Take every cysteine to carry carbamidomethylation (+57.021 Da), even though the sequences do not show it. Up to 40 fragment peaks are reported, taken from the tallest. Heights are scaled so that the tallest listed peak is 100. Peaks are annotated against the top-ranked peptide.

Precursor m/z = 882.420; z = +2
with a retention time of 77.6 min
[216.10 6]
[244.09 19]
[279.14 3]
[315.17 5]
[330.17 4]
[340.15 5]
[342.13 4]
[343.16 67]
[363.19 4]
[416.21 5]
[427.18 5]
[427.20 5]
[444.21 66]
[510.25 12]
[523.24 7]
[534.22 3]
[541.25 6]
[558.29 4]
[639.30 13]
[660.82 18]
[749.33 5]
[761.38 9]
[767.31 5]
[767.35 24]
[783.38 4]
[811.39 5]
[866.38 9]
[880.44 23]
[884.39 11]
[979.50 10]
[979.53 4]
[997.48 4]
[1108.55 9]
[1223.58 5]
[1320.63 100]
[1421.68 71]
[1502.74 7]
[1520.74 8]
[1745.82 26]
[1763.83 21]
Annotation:
216.10 a2
244.09 b2
315.17 a3
330.17 EVT internal
342.13 PDE internal
343.16 b3
363.19 y3
427.18 b4-NH3
444.21 b4
510.25 y4
523.24 b5-H2O
534.22 QEFE internal
639.30 y5
660.82 y11²⁺
767.31 b7-H2O
767.35 y6
866.38 b8-H2O
880.44 y7
884.39 b8
979.50 y8
997.48 b9
1108.55 y9
1223.58 y10
1320.63 y11
1421.68 y12
1502.74 y13-H2O
1520.74 y13
1763.83 parent
Interpretation: NEVTPDEVIQEFESK
Estimated confidence: 0.99
Modified residues: none
Formula: C76H118N18O30
Theoretical neutral mass: 1762.8261 Da
Share of listed intensity explained: 87%
Cleavages seen: 11 of 14
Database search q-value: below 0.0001
Order not shown by the fragments: N1-E2, E13-K15

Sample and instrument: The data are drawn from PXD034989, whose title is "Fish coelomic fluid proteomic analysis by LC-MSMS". Digestion: trypsin. Mass spectrometer used: timsTOF Pro.